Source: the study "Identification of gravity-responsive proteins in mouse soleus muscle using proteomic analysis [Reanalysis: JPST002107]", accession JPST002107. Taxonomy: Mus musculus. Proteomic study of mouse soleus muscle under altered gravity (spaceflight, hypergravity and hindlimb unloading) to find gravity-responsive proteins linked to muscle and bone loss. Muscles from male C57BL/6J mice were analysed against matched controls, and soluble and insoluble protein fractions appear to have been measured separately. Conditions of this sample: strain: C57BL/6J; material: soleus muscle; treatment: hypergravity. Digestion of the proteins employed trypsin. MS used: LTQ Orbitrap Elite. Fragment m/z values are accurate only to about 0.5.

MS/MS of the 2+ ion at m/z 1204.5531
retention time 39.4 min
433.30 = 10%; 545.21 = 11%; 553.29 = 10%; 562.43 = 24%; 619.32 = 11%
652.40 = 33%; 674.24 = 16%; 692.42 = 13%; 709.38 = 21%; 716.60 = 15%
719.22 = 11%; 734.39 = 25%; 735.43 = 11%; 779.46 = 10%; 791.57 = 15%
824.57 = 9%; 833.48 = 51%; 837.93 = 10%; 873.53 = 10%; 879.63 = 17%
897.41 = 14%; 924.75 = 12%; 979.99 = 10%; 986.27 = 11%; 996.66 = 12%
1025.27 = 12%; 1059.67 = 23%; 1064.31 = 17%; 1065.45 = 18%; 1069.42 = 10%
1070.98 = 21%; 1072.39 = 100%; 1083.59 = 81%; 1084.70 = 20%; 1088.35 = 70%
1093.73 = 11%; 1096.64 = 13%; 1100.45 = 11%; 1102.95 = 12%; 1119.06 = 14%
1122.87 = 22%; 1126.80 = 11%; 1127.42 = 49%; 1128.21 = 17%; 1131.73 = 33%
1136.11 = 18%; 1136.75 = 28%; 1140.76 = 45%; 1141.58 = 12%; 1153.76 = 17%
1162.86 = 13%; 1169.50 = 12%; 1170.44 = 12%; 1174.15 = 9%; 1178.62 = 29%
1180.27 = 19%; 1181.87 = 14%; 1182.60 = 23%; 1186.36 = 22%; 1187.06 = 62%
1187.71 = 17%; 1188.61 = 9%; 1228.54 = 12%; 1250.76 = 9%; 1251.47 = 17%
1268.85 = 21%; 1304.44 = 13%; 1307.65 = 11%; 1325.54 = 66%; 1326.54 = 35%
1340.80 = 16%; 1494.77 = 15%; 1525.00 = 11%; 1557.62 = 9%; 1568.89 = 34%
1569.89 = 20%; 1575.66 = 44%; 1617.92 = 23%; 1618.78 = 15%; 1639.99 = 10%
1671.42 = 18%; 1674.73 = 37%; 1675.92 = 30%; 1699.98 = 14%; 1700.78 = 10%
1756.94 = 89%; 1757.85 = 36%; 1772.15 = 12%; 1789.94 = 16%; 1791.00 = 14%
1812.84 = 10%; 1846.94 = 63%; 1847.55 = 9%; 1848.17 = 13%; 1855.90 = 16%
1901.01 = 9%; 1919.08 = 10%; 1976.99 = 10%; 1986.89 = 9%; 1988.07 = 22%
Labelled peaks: 433.30 y_4; 553.29 b_5; 562.43 y_5; 652.40 b_6; 692.42 b_7-17 or y_12(2+); 709.38 b_7; 734.39 y_7; 735.43 y_7 M+1; 833.48 y_8; 897.41 b_9; 996.66 y_9; 1072.39 y_20(2+); 1083.59 y_10; 1084.70 y_10 M+1; 1088.35 b_20(2+); 1131.73 b_21(2+); 1136.11 y_21(2+); 1153.76 b_11; 1307.65 b_12-18; 1325.54 b_12; 1326.54 b_12 M+1; 1494.77 y_13-17; 1568.89 y_14; 1569.89 y_14 M+1; 1575.66 b_14; 1674.73 b_15; 1675.92 b_15 M+1; 1699.98 y_15; 1700.78 y_15 M+1; 1756.94 y_16; 1757.85 y_16 M+1; 1846.94 b_17; 1855.90 y_17; 1986.89 y_18
Match: HQGVMVGMGQKD(cam)SYVGDEAQSK 40%; HQGVMVGMGQK(cam)DSYVGDEAQSK 30%; HQGVMVGM(cam)GQKDSYVGDEAQSK 5%
The site of the modification is ambiguous.